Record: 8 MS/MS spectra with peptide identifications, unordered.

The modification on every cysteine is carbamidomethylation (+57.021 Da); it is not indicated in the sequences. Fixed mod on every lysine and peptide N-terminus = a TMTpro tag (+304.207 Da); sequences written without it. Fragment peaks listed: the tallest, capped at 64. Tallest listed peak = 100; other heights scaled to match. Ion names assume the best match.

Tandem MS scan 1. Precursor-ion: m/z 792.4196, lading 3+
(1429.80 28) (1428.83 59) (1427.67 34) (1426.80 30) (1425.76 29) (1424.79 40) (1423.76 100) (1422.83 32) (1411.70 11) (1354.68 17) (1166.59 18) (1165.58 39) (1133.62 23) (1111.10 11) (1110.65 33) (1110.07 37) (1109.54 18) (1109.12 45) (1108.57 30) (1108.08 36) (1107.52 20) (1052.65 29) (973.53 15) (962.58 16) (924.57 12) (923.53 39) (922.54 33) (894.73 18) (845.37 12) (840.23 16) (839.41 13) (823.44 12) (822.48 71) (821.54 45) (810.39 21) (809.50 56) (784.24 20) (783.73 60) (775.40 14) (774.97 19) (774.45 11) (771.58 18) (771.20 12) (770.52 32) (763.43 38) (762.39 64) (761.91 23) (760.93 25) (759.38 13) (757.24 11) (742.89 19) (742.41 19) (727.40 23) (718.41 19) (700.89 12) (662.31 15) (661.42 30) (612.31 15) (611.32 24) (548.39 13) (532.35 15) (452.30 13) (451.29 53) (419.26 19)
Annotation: 451.29 = y1, 611.32 = y2, 809.50 = y4, 922.54 = y5, 822.48 = y11++, 845.37 = b5, 727.40 = b10++, 783.73 = b11++, 718.41 = b10-H2O++, 774.97 = b11-H2O++, 548.39 = a3, 452.30 = y1 isotope, 810.39 = y4 isotope
First choice: GVDRIDENYSLPTCK 0.90
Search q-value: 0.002
Precursor neutral mass: 2374.237 Da

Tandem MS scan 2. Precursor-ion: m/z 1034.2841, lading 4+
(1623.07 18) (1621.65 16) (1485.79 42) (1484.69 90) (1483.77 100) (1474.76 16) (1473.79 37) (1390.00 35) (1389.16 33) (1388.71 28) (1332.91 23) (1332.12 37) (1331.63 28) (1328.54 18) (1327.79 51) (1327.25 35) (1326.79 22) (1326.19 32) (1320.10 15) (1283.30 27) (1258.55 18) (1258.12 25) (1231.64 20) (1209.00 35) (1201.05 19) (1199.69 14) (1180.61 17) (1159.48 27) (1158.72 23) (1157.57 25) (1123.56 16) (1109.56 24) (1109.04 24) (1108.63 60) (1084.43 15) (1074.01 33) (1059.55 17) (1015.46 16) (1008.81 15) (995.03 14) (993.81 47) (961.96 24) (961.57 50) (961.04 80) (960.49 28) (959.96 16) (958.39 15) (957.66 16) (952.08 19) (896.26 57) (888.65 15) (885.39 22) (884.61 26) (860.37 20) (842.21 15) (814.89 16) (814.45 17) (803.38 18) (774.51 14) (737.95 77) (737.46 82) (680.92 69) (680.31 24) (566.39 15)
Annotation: 957.66 = y10, 1157.57 = y12, 1483.77 = y16, 860.37 = y18++, 1059.55 = y22++, 566.39 = b4++, 680.31 = b6++, 1473.79 = b7, 814.45 = b9++, 960.49 = b11++, 1258.12 = b17++, 1326.19 = b18++, 884.61 = b18+++, 1159.48 = b28+++, 737.46 = b1 or b7++, 896.26 = y19++ or b10++, 1074.01 = b13++ or y32-H2O+++, 1331.63 = y27++ or a6, 1474.76 = b7 isotope, 1484.69 = y16 isotope
First choice: KCFSIDNPGYEPEVVAVHPGGDTVAIGGVDGNVR 0.90
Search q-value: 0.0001
Precursor neutral mass: 4133.107 Da

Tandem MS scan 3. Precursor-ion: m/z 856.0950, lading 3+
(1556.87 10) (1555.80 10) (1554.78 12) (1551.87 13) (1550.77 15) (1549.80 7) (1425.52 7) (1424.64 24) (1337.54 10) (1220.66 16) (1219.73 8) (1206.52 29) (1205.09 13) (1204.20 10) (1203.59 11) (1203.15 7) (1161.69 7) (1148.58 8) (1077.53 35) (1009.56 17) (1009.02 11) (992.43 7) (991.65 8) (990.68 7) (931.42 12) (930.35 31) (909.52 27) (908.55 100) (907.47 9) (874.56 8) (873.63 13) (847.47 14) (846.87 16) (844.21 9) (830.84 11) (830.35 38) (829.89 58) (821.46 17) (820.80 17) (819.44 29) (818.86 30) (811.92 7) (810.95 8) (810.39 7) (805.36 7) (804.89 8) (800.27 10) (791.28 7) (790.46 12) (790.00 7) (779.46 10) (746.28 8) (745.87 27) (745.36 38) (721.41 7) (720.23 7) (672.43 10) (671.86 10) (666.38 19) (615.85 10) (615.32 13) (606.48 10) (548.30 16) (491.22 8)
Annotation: 930.35 = y8, 1077.53 = y9, 1206.52 = y10, 1337.54 = y11, 1424.64 = y12, 829.89 = y14++, 666.38 = b3, 779.46 = b4, 908.55 = b5, 615.32 = b8++, 745.36 = b10++, 818.86 = b11++, 991.65 = y17-H2O++, 671.86 = b9-H2O++, 909.52 = b5 isotope, 931.42 = y8 isotope, 1425.52 = y12 isotope
First choice: VYVIEPHSMEFAPCQVEAR 0.90
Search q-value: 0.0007
Precursor neutral mass: 2565.263 Da

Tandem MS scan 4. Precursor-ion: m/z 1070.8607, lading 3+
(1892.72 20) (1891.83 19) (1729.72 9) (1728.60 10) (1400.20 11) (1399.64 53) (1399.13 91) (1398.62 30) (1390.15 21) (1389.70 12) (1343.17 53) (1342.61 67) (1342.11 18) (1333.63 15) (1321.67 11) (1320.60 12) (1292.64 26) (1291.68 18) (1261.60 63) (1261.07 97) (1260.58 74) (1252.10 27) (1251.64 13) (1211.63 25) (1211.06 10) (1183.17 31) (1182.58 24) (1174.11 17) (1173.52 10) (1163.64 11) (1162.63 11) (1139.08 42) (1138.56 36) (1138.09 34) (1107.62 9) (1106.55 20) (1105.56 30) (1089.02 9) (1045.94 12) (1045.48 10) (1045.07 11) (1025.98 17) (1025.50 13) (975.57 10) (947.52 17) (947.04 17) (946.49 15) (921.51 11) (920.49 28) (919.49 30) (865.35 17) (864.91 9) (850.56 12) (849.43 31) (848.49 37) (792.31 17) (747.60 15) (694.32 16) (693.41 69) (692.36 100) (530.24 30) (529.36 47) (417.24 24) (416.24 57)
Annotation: 416.24 = y4, 529.36 = y5, 692.36 = y6, 848.49 = y8, 919.49 = y9, 1162.63 = y12, 1320.60 = y14, 1089.02 = y20++, 947.52 = b6, 1291.68 = b9, 1211.06 = b20++, 1260.58 = b21++, 1342.11 = b22++, 1398.62 = b23++, 1105.56 = y11 or b8, 1321.67 = y14 isotope
First choice: EALEAESAWCYLYGTGSVAGVYLPGSR 0.90
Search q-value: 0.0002
Precursor neutral mass: 3209.560 Da

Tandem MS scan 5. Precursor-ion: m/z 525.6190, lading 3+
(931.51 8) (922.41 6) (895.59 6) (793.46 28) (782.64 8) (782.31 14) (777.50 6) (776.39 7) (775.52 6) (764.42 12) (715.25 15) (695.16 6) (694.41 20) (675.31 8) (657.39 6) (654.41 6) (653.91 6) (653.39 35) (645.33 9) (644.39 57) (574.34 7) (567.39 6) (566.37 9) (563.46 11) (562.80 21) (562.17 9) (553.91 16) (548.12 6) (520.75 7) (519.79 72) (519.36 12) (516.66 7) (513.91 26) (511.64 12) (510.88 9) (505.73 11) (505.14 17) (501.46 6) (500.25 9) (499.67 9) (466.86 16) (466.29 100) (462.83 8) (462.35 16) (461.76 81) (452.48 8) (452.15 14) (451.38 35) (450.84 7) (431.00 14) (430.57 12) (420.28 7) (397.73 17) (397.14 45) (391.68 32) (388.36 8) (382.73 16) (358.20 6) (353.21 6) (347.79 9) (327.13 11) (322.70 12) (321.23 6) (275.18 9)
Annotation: 644.39 = y6, 322.70 = y6++, 715.25 = y7, 358.20 = y7++, 450.84 = y9++, 675.31 = b4, 431.00 = b6++, 931.51 = b7, 466.29 = b7++, 657.39 = b4-H2O, 519.36 = a2, 519.79 = precursor-H2O+++, 645.33 = y6 isotope
First choice: ELGAGQAPSLGDR 0.90
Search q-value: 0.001
Precursor neutral mass: 1573.835 Da

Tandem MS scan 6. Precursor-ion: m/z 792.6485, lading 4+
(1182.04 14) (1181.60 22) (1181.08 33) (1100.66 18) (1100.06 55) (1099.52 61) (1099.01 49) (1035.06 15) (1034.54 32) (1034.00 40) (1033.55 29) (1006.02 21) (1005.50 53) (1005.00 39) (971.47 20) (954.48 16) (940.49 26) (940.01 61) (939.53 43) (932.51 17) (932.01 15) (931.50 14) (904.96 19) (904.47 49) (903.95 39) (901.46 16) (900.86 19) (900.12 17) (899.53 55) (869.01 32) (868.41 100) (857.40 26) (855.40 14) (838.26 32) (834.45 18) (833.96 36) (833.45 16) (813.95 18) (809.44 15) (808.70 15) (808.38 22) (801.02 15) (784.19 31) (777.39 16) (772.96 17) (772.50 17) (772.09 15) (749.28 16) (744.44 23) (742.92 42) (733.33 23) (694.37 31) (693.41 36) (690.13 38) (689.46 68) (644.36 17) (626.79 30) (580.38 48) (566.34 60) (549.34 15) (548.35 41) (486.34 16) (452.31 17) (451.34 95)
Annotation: 451.34 = y1, 566.34 = y2, 808.38 = y4, 971.47 = y5, 486.34 = y5++, 903.95 = b14++, 939.53 = b15++, 1005.50 = b16++, 1034.00 = b17++, 1099.52 = b18++, 954.48 = y5-NH3, 452.31 = y1 isotope
First choice: VTYLVHNFEEGGGVAMGMYNQDK 0.90
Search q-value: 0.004
Precursor neutral mass: 3166.565 Da

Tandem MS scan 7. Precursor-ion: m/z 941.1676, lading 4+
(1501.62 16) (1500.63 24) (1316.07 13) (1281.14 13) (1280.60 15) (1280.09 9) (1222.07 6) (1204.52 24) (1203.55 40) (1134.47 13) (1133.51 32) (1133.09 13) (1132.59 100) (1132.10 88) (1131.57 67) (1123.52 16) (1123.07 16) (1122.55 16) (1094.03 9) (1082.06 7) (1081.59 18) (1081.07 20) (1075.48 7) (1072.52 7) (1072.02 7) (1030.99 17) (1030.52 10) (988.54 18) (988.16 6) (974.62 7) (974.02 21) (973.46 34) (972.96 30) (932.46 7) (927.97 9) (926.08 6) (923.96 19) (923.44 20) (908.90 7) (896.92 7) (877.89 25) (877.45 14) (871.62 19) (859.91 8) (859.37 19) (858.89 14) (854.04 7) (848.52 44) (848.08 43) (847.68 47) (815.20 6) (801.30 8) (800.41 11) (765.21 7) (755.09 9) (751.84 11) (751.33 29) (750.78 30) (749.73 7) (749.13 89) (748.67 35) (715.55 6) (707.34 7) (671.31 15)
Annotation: 671.31 = y6, 800.41 = y7, 1075.48 = y9, 1132.59 = y10, 1203.55 = y11, 1500.63 = y14, 750.78 = y14++, 707.34 = b9++, 765.21 = b10++, 858.89 = b12++, 923.44 = b13++, 972.96 = b14++, 1030.52 = b15++, 1081.07 = b16++, 1131.57 = b17++, 1280.09 = b20++, 1316.07 = b21++, 988.54 = b6-H2O, 1072.02 = b16-H2O++, 1122.55 = b17-H2O++, 1204.52 = y11 isotope, 1501.62 = y14 isotope
First choice: TEDSIRDYEDGMEVDTTPTVAGQFEDADVDH 0.90
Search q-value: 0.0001
Precursor neutral mass: 3760.641 Da

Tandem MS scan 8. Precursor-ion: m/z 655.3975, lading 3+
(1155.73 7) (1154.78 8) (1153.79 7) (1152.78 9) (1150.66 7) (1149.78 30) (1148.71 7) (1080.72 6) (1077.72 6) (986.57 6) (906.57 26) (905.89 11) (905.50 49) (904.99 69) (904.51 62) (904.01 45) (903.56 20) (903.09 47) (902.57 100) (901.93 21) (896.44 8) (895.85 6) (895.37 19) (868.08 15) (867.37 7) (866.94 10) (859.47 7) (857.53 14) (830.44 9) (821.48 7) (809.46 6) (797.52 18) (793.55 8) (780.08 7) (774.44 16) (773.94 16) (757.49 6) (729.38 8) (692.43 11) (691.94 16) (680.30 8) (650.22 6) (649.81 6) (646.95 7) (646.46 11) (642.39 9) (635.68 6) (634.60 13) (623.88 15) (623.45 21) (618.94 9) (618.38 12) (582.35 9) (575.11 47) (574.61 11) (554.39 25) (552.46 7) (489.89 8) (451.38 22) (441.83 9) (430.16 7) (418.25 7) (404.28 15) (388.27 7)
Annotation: 451.38 = y1, 582.35 = y2, 729.38 = y3, 857.53 = y4, 986.57 = y5, 774.44 = y7++, 418.25 = b1, 489.89 = b3++, 554.39 = b4++, 618.38 = b5++, 691.94 = b6++, 757.49 = b7++
First choice: IKQEQFMK 0.90
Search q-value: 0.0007
Precursor neutral mass: 1963.171 Da

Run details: Derived from Homo sapiens. Conditions of this sample: material: cultured cells; mixed conditions: mesothelioma patient-derived cell lines 7T, 8T, 13T and healthy primary control cells. Protease: trypsin. Instrument: Orbitrap Fusion Lumos (fragmentation by CID). Fragment masses are of low resolution, good to about 0.5 m/z.